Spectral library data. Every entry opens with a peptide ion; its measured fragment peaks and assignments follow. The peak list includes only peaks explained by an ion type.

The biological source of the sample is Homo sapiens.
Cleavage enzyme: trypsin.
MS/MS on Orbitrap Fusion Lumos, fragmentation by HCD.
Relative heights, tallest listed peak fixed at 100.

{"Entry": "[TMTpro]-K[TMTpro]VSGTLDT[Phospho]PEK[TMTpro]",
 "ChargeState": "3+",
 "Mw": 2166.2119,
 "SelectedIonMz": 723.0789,
 "peakList": [[1392.831,7,"b8-H3PO4"],[1309.798,6,"b7"],[875.479,7,"y5-H3PO4"],[760.452,14,"y4-H3PO4"],[717.408,11,"precursor-NH3^3"],[696.920,48,"b8-H3PO4^2"],[690.752,100,"precursor-H3PO4^3 M+1"],[690.418,58,"precursor-H3PO4^3"],[677.415,64,"y3"],[655.402,38,"b7^2"],[597.888,12,"b6^2"],[580.362,7,"y2"],[541.346,13,"b5^2"],[462.312,6,"b3^2"],[451.320,54,"y1"],[369.262,6,"b1^2"],[305.214,20,"whole tag"]]}
Match confidence: high

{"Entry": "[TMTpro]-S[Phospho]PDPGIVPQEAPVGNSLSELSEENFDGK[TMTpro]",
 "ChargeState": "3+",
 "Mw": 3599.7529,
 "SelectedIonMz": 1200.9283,
 "peakList": [[1929.934,5,"b16"],[1758.870,5,"y13"],[1671.834,8,"b13"],[1558.752,25,"y11"],[1540.740,4,"y11-H2O"],[1475.707,11,"b11"],[1471.720,10,"y10"],[1404.669,6,"b10"],[1377.731,18,"b11-H3PO4"],[1342.679,21,"y9"],[1306.692,8,"b10-H3PO4"],[1229.594,52,"y8"],[1211.586,5,"y8-H2O"],[1142.563,20,"y7"],[1063.529,14,"y17^2"],[1055.020,4,"y17-NH3^2"],[1050.517,91,"b7"],[1022.523,10,"a7"],[1013.520,24,"y6"],[995.510,6,"y6-H2O"],[952.540,100,"b7-H3PO4"],[951.449,32,"b6"],[923.454,8,"a6"],[884.477,28,"y5"],[853.472,39,"b6-H3PO4"],[838.365,8,"b5"],[770.435,22,"y4"],[740.388,8,"b5-H3PO4"],[684.291,55,"b3"],[623.368,26,"y3"],[622.318,8,"internal-PQEAPV"],[586.315,51,"b3-H3PO4"],[568.307,4,"internal-PVGNSL"],[508.341,57,"y2"],[472.212,4,"b1"],[455.224,4,"internal-PVGNS"],[451.319,12,"y1"],[426.197,30,"internal-PQEA"],[368.192,9,"internal-PVGN"],[355.160,26,"internal-PQE"],[329.144,5,"internal-QEA"],[305.214,5,"whole tag"],[226.118,20,"internal-PQ"],[197.128,5,"internal-VP"],[169.133,6,"internal-VP-CO"]]}
Match confidence: high

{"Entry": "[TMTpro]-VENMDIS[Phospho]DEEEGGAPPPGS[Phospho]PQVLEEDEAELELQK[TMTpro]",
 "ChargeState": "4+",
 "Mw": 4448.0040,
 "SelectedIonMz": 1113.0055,
 "peakList": [[1860.747,13,"b14"],[1762.769,37,"b14-H3PO4"],[1691.731,10,"b13-H3PO4"],[1448.651,9,"b10-H3PO4"],[1319.607,10,"b9-H3PO4"],[1295.133,17,"y20^2"],[1246.642,47,"y20-H3PO4^2 M+1"],[1246.145,24,"y20-H3PO4^2"],[1198.117,18,"y19-H3PO4^2 M+1"],[1197.616,7,"y19-H3PO4^2"],[1190.566,18,"b8-H3PO4"],[1134.666,9,"y7"],[1075.537,9,"b7-H3PO4"],[1063.630,11,"y6"],[1006.517,35,"b6"],[934.586,22,"y5"],[893.434,51,"b5"],[821.503,46,"y4"],[778.407,26,"b4"],[692.461,53,"y3"],[647.367,10,"b3"],[579.378,73,"y2"],[562.351,25,"y2-NH3"],[533.325,12,"b2"],[451.319,100,"y1"],[404.282,16,"b1"],[374.118,10,"internal-DEE"],[356.108,8,"internal-DEE-H2O"],[316.113,9,"internal-EEG"],[305.214,9,"whole tag"],[259.092,8,"internal-EE"],[245.076,13,"internal-DE"],[243.133,17,"internal-LE"],[215.138,7,"internal-LE-CO"],[201.086,9,"internal-EA"]]}
Match confidence: high

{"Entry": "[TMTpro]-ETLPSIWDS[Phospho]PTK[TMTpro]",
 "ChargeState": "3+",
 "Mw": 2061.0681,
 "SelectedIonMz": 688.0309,
 "peakList": [[1316.690,4,"b9-H3PO4 M+1"],[1315.681,4,"b9-H3PO4"],[1246.662,3,"b8"],[1131.634,5,"b7"],[1019.546,11,"y6-H3PO4"],[945.556,41,"b6"],[931.444,5,"y5"],[927.546,24,"b6-H2O"],[917.561,16,"a6"],[833.470,71,"y5-H3PO4"],[832.472,55,"b5"],[814.462,40,"b5-H2O"],[804.478,6,"a5"],[745.441,3,"b4"],[718.442,21,"y4-H3PO4"],[649.421,35,"y3"],[648.389,100,"b3"],[630.378,11,"b3-H2O"],[620.394,12,"a3"],[599.282,2,"internal-PSIWD"],[566.823,4,"y7-H3PO4^2"],[552.368,32,"y2"],[550.753,3,"y6-NH3^2"],[535.305,32,"b2"],[534.357,6,"y2-H2O"],[517.294,5,"b2-H2O"],[469.112,4,"internal-WDS[Phospho]"],[451.320,40,"y1"],[434.257,13,"b1"],[417.238,31,"y5-H3PO4^2"],[359.725,56,"y4-H3PO4^2"],[325.214,17,"y3^2"],[305.214,6,"whole tag"],[302.113,3,"internal-WD"],[298.176,4,"internal-LPS"],[280.165,5,"internal-LPS-H2O"],[185.092,9,"internal-PS"],[167.081,13,"internal-PS-H2O"],[159.092,50,"imm W"],[157.097,3,"internal-PS-CO"]]}
Match confidence: high